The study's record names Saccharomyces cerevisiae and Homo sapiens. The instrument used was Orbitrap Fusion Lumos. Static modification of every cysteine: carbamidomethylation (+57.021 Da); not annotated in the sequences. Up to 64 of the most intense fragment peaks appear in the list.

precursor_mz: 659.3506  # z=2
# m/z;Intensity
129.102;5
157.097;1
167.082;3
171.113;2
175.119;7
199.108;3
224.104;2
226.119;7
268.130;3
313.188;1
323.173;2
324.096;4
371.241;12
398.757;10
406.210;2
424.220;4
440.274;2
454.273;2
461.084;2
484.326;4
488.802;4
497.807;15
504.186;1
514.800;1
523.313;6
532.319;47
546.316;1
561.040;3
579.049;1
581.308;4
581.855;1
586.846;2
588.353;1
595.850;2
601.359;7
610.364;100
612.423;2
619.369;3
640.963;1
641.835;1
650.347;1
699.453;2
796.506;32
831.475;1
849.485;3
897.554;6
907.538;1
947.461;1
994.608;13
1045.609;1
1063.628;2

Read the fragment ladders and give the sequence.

The precursor appears at m/z 659.3506 with charge 2+; its neutral mass is 1316.687 Da.

Beginning at water plus a proton (19.018), read the y ions from the C-terminus:
y1 175.119: +156.101 = R
y3 371.241: +196.122 = a gap (could be P + V, in either order)
y4 484.326: +113.085 = L/I
y5 612.423: +128.097 = K
y6 699.453: +87.030 = S
y7 796.506: +97.053 = P
y8 897.554: +101.048 = T
y9 994.608: +97.054 = P
Mass difference, last y ion to MH+: 323.09 = a gap (could be C(+57.02) + Y, in either order)

b series, read from the N-terminus, starting from a proton (1.007):
b 157.097: +156.090 = a gap (could be R, or G + V, in either order)
b 324.096: +166.999 = S(+79.97)
b 947.461: +623.365 = a gap that this step does not resolve
Interval from the last b ion to the full peptide (MH+ less H2O): 352.22 = a gap that this step does not resolve

These singly charged ions give only part of the sequence: (156.090 Da)S[Phospho]PTPSKL(196.122 Da)R. Each L may be isoleucine.

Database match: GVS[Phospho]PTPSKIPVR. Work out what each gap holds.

GV accounts for the 156.090 gap (calc. 156.090).
PV accounts for the 196.122 gap (calc. 196.121).
Peptide mass: 1316.685 Da (calculated).

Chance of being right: 99%
Fragment matches:
- y1, 175.119
- y3, 371.241
- y4, 484.326
- y5, 612.423
- y6, 699.453
- y7, 796.506
- y7 2+, 398.757
- y8, 897.554
- y9, 994.608
- y9 2+, 497.807
- y10 2+, 581.308
- b2, 157.097
- b3, 324.096
- b9, 947.461
- y8-H2O 2+, 440.274
- y9-H2O 2+, 488.802
- y10-H3PO4, 1063.628
- y10-H3PO4 2+, 532.319
- y11-H3PO4 2+, 581.855
- b3-H3PO4, 226.119
- b4-H3PO4, 323.173
- b5-H3PO4, 424.220
- b5-H2O, 504.186
- b9-H3PO4, 849.485
- b11-H3PO4, 1045.609
- a2, 129.102
- p-H3PO4 2+, 610.364
- p-H2O 2+, 650.347
- internal PT-CO, 171.113
- internal PT, 199.108
- internal PSK, 313.188